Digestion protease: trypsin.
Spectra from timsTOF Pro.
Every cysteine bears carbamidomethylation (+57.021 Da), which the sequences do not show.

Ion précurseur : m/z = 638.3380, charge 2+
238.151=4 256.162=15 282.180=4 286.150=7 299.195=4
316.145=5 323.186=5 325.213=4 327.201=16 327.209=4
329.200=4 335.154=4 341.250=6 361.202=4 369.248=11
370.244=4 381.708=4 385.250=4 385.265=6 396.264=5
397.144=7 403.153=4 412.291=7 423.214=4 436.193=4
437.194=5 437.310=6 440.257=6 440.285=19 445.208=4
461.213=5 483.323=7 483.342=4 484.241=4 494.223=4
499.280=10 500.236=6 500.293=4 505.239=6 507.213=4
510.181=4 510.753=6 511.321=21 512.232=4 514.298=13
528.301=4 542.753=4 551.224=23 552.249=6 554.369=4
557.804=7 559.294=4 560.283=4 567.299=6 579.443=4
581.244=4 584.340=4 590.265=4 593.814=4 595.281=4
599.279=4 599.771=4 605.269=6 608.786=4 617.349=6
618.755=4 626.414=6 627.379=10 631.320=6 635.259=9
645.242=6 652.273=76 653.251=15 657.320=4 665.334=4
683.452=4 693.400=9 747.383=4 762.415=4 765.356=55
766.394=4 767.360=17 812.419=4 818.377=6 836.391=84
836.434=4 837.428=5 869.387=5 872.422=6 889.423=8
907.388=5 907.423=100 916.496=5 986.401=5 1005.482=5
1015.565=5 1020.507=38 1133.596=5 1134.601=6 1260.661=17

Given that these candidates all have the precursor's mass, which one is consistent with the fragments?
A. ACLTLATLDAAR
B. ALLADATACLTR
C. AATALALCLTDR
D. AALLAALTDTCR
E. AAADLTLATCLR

The answer is AALLAALTDTCR, option D.

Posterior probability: 0.99
Peak identities:
238.151 b3-H2O
256.162 b3
335.154 y2
369.248 b4
412.291 a5
436.193 y3
440.285 b5
445.208 y8-H2O 2+
483.323 a6
510.753 y9 2+
511.321 b6
551.224 y4
567.299 y10 2+
593.814 y11-H2O 2+
652.273 y5
765.356 y6
818.377 y7-H2O
836.391 y7
889.423 y8-H2O
907.423 y8
1020.507 y9
1133.596 y10
1134.601 y10 M+1